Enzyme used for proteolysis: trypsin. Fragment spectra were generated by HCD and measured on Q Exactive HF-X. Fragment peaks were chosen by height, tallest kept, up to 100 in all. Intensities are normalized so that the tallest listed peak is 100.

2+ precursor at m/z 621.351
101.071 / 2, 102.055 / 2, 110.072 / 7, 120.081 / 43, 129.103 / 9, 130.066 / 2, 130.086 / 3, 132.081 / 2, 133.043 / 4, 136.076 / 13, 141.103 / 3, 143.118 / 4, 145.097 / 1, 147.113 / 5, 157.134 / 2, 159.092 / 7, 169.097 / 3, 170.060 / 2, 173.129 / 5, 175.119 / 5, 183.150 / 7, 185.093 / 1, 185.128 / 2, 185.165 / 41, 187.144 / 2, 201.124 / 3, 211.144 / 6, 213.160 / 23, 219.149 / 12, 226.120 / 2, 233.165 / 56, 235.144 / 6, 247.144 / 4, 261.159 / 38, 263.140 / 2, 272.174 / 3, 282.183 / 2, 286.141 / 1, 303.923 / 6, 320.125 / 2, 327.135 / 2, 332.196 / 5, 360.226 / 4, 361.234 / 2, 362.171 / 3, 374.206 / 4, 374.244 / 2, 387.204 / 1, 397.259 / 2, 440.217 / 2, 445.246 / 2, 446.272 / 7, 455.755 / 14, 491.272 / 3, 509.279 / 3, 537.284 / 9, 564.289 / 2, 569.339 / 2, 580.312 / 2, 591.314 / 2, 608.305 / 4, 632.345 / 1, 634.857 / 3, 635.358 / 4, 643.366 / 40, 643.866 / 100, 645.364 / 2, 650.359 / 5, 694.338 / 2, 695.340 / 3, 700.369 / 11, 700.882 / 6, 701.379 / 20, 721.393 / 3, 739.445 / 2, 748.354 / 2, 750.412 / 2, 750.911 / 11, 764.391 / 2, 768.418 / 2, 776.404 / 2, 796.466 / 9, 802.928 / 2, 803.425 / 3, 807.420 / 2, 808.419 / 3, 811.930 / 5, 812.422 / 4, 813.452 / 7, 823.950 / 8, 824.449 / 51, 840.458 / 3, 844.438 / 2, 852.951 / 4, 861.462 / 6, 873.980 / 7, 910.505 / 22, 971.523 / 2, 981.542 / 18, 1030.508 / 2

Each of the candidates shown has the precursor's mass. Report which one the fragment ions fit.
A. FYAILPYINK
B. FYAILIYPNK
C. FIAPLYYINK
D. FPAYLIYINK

Choice C (FIAPLYYINK).

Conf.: 99%
Annotated peaks: {"147.113": "y1", "374.244": "y3", "700.369": "y5", "813.452": "y6", "910.505": "y7", "455.755": "y7 2+", "491.272": "y8 2+", "261.159": "b2", "332.196": "b3", "981.542": "b8", "129.103": "y1-H2O", "130.086": "y1-NH3", "233.165": "a2", "282.183": "IAP internal", "374.206": "PLY internal", "440.217": "LYY internal", "445.246": "APLY internal", "650.359": "PLYYI internal", "120.081": "F immonium", "136.076": "Y immonium"}